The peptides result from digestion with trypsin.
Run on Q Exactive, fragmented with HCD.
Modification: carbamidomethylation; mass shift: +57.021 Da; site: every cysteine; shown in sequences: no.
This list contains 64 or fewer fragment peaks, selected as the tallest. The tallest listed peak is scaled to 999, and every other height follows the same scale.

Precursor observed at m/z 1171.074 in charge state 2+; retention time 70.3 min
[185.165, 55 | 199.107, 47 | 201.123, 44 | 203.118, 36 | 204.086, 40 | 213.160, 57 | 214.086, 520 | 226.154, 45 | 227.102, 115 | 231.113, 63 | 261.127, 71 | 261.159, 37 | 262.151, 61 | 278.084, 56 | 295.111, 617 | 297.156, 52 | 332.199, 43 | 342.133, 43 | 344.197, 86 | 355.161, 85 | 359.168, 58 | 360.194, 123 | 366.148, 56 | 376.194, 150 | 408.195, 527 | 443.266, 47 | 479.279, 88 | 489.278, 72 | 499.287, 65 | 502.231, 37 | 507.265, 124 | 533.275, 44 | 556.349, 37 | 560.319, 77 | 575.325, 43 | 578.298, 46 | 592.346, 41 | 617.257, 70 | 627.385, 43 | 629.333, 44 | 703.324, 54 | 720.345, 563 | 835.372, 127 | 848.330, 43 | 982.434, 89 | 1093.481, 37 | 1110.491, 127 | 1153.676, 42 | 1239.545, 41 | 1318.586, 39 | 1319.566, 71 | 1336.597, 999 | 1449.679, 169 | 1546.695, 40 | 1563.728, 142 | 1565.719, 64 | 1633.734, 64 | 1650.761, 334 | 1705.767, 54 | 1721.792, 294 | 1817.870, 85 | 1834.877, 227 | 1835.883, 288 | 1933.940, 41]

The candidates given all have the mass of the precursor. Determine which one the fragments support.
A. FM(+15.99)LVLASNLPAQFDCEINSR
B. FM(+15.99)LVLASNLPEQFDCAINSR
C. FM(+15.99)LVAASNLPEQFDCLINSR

B, which is FM(+15.99)LVLASNLPEQFDCAINSR. Matched b and y fragment ions: 14 for A, 19 for B and 9 for C.

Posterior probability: 0.99
Annotated peaks: 1336.597 y11, 295.111 b2, 720.345 y6, 408.195 b3, 1650.761 y14, 1721.792 y15, 1835.883 y16 13C, 1834.877 y16, 1449.679 y12, 376.194 y3, 1563.728 y13, 835.372 y7, 1110.491 y9, 507.265 b4, 360.194 internal M(+15.99)LV, 227.102 internal PE, 982.434 y8, 344.197 b3-CH4SO, 355.161 internal PEQ, 560.319 y5, 489.278 y4, 1319.566 y11-NH3, 261.127 internal M(+15.99)L, 617.257 internal PEQFD, 1633.734 y14-NH3, 231.113 b2-CH4SO, 262.151 y2, 359.168 y3-NH3, 213.160 internal LV, 185.165 internal LV-CO, 703.324 y6-NH3, 199.107 internal PE-CO, 443.266 b4-CH4SO, 627.385 b6-CH4SO, 1239.545 y10, 1933.940 y17, 1546.695 y13-NH3, 1318.586 y11-H2O, 1093.481 y9-NH3, 556.349 b5-CH4SO, 502.231 internal PEQF